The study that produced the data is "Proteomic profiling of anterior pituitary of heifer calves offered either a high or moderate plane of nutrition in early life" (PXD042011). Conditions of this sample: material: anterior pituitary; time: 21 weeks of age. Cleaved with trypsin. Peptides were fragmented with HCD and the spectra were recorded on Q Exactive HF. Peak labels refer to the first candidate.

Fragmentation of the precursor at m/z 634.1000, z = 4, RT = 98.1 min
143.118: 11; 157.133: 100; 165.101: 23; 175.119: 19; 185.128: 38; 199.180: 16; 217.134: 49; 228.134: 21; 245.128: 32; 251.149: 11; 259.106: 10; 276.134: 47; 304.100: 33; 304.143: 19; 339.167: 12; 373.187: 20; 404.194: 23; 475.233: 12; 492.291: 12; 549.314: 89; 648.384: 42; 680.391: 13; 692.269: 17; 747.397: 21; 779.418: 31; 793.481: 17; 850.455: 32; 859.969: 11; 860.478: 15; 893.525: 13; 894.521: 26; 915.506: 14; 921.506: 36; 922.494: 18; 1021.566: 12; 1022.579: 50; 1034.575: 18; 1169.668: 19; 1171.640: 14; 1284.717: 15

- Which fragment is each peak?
  y1 +R (175.119), y4 +GLF (492.291), y5 +G (549.314), y6 +V (648.384), y7 +M (779.418), y8 +A (850.455), y9 +A (921.506), y10 +L (1034.575), y11 +H (1171.640), y12 +I (1284.717), y16^2+ (859.969), b2 +AL (185.128), b19^2+ (1021.566), y17-NH3^2+ (915.506), a2 (157.133), int(QV) (228.134), int(IH) (251.149), int(FQ) (276.134), int(AAMV) (373.187), int(FQQ) (404.194), y16^2+ isotope (860.478)

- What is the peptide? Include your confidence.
    ALFQQVQPTHVIHLAAMVGGLFR (99%)

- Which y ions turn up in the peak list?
  y1, y4, y5, y6, y7, y8, y9, y10, y11, y12 and y16.